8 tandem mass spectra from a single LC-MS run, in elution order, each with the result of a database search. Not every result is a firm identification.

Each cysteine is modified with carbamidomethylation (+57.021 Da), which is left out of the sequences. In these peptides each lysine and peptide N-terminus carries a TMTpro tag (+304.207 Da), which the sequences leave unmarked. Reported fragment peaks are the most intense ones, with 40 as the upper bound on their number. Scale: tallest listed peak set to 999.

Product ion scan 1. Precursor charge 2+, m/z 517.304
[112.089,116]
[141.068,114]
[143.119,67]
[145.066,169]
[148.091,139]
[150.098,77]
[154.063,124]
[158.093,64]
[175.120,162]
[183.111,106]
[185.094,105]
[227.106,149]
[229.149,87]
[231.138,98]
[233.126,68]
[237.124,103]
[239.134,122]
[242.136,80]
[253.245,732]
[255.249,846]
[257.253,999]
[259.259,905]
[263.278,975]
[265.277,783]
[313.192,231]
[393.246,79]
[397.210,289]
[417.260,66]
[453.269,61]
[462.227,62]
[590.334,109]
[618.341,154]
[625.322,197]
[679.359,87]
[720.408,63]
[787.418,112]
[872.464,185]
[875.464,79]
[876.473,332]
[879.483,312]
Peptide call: not identified
Observed mass: 1032.593 Da

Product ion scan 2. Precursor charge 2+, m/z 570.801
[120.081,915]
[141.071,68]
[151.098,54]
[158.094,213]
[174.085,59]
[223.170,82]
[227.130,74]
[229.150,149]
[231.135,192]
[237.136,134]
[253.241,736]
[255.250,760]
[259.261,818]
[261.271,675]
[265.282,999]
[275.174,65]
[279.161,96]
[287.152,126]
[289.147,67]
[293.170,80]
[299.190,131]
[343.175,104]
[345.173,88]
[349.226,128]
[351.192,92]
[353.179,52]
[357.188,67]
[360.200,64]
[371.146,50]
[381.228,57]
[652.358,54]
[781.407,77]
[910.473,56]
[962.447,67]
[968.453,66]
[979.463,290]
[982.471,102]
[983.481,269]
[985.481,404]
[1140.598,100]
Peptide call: no reliable match
Observed mass: 1139.587 Da

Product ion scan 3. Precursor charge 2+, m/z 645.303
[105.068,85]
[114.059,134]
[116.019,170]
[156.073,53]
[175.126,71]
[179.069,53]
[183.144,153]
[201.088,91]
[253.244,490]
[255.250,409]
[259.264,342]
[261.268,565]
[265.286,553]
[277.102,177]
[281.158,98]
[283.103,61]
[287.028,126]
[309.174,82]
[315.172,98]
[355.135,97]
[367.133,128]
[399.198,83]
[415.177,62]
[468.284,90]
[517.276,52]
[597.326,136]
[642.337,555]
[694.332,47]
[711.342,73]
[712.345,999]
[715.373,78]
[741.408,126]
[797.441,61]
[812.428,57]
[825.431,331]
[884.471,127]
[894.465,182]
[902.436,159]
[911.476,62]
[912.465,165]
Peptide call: YEDLSCQA
How sure: 45%
Observed mass: 1288.591 Da
Labelled peaks:
  468.284 b1
  597.326 b2
  712.345 b3
  825.431 b4
  912.465 b5
  201.088 y2-17
  694.332 b3-18
  894.465 b5-18
  797.441 a4
  884.471 a5

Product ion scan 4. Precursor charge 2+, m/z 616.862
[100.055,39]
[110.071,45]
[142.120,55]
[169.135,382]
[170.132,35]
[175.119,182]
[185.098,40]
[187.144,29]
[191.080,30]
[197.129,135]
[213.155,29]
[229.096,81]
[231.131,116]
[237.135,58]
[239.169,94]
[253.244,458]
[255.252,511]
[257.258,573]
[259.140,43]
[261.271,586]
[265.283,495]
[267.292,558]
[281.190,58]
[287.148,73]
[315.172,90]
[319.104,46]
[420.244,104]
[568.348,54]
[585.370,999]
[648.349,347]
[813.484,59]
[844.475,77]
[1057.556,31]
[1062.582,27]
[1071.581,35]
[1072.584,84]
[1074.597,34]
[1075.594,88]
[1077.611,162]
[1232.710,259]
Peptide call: DIDPVITR
How sure: 35%
Observed mass: 1231.709 Da
Labelled peaks:
  175.119 y1
  585.370 y5
  813.484 y7
  420.244 b1
  648.349 b3
  844.475 b5
  259.140 y2-17
  568.348 y5-17
  1232.710 parent

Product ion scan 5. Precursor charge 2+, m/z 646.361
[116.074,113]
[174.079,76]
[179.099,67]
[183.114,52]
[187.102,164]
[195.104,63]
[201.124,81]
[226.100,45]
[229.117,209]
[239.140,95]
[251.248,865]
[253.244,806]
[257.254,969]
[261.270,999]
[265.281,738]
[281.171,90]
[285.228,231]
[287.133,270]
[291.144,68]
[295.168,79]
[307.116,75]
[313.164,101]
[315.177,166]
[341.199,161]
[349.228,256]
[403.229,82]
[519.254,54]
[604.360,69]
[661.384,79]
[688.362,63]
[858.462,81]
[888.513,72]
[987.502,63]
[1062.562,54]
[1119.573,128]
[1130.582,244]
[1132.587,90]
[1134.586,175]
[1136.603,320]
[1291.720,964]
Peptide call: EGLGLDVER
How sure: 65%
Observed mass: 1290.707 Da
Labelled peaks:
  403.229 y3
  688.362 y6
  858.462 y8
  604.360 b3
  661.384 b4
  287.133 y2-17
  1291.720 parent

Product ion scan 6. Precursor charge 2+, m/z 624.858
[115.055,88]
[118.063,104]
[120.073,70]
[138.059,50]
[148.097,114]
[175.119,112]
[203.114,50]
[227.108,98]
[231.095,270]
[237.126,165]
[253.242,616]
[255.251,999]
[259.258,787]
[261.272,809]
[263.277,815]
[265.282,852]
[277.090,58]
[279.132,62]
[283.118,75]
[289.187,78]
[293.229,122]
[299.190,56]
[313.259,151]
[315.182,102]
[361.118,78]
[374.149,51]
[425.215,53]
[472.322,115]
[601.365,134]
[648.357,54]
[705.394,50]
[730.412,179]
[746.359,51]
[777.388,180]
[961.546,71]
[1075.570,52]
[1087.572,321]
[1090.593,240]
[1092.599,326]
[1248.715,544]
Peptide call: VDEEIALR
How sure: 70%
Observed mass: 1247.701 Da
Labelled peaks:
  175.119 y1
  472.322 y4
  601.365 y5
  730.412 y6
  648.357 b3
  777.388 b4
  1248.715 parent

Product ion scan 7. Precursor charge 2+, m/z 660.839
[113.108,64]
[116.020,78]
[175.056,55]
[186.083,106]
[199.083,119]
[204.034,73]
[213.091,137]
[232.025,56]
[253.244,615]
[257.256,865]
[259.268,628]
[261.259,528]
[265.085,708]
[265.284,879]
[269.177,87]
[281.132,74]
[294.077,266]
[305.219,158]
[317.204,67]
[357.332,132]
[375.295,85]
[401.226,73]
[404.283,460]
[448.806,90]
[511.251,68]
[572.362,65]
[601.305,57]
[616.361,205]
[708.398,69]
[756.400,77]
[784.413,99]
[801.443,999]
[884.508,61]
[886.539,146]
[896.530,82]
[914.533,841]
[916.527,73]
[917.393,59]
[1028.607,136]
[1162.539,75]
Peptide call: none found
Observed mass: 1319.663 Da

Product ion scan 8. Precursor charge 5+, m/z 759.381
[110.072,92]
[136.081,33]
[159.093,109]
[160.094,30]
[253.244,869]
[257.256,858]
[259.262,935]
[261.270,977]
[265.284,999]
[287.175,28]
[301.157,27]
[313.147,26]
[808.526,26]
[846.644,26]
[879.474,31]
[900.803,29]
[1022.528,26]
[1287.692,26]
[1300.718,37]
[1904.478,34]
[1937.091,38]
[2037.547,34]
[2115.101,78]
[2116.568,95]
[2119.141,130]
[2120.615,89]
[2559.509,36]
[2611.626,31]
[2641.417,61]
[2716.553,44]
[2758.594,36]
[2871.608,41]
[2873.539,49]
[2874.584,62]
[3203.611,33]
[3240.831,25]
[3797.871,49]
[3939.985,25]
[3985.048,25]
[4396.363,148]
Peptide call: no reliable match
Observed mass: 3791.869 Da

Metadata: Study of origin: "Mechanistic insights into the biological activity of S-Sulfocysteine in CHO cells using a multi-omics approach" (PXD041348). Source organism: Cricetulus griseus. Sample details: run type: fraction series; strain: CHO-K1 GS; material: cells; extract: tryptic peptides, high pH reversed-phase fraction; fraction: fraction 1. The enzyme used for digestion was trypsin. Note that the instrument was timsTOF Pro.